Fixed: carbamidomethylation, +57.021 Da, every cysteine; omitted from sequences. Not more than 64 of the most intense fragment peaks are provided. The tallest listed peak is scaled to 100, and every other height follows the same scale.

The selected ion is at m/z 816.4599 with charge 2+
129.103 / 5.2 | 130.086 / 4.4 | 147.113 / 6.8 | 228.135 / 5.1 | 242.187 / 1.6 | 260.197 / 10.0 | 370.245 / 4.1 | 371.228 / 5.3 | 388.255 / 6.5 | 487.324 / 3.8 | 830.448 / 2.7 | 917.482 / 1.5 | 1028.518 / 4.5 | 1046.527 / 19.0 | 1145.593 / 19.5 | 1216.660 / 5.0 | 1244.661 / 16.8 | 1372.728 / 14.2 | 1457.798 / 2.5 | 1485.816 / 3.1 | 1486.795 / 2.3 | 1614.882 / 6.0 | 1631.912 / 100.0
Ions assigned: y1 147.113, y2 260.197, y3 388.255, y4 487.324, b7 830.448, b8 917.482, b9 1046.527, b10 1145.593, b11 1244.661, b12 1372.728, b13 1485.816, y1-H2O 129.103, y1-NH3 130.086, y2-H2O 242.187, y3-H2O 370.245, y3-NH3 371.228, y13-H2O 1457.798, b9-H2O 1028.518, p 1631.912, internal LN 228.135
Shortlist:
  RLGFLNESEVVQLK: 99%
PTMs: none; Molecular formula: C73H122N20O22; Theoretical neutral mass: 1630.9043 Da; Precursor mass error: +0.6 ppm; Cleavages seen: 7 of 13; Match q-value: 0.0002; Measured neutral mass: 1630.905 Da; Order taken from the database: R1-E7

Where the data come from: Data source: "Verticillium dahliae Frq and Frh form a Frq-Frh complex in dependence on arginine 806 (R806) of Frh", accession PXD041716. Sample source (organism): Verticillium dahliae JR2. The study tests whether the clock proteins Frq and Frh of the plant pathogenic fungus Verticillium dahliae form a complex, and whether this depends on arginine 806 of Frh. GFP pull-downs from strains expressing Frh-GFP or Frh(R806H)-GFP were compared with a wild-type control carrying free GFP, in three biological replicates. Conditions of this sample: strain: JR2; material: mycelium; medium: simulated xylem medium; time: 2 days; extract: GFP pull-down eluate. Proteins were subjected to digestion with trypsin. Spectrometer: Q Exactive HF. Peaks come from MaxQuant's processed lists, in which most multiply charged fragments are given as 1+.